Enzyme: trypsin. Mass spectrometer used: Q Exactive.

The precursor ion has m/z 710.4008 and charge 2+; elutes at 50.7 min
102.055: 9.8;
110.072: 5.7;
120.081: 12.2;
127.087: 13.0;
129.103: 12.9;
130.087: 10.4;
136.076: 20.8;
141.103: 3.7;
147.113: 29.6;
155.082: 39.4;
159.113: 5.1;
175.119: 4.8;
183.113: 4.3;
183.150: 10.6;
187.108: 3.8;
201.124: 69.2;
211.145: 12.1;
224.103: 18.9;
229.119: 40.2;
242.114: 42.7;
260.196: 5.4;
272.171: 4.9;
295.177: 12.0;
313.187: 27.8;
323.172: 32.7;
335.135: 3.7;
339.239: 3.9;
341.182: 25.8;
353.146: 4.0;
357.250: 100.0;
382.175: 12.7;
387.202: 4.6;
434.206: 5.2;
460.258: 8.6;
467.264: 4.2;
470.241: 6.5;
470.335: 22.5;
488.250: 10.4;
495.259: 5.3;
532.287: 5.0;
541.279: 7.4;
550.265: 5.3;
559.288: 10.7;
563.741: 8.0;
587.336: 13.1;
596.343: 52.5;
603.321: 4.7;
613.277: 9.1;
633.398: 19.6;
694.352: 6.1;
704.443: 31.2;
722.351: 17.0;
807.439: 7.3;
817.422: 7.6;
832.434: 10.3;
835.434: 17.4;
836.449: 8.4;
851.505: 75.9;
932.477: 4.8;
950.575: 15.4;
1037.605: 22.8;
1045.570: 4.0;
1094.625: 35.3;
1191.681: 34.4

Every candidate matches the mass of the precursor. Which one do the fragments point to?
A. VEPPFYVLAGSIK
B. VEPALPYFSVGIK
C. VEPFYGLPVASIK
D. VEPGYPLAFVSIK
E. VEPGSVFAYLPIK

The answer is E.

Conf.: 0.99
Assignments: 357.250: y3 | 851.505: y7 | 201.124: a2 | 596.343: y11++ | 242.114: PGS internal | 229.119: b2 | 155.082: PG internal | 1094.625: y10 | 1191.681: y11 | 147.113: y1 | 341.182: PGSV internal | 1037.605: y9 | 470.335: y4 | 136.076: Imm-Y | 633.398: y5 | 224.103: PGS-H2O internal | 950.575: y8 | 587.336: y11-H2O++ | 127.087: PG-CO internal | 129.103: y1-H2O | 382.175: FAY internal | 120.081: Imm-F | 211.145: LP internal | 559.288: PGSVFA internal | 183.150: LP-CO internal | 130.087: y1-NH3 | 488.250: PGSVF internal | 102.055: Imm-E | 260.196: y2 | 495.259: FAYL internal | 159.113: SV-CO internal | 339.239: y3-H2O | 187.108: SV internal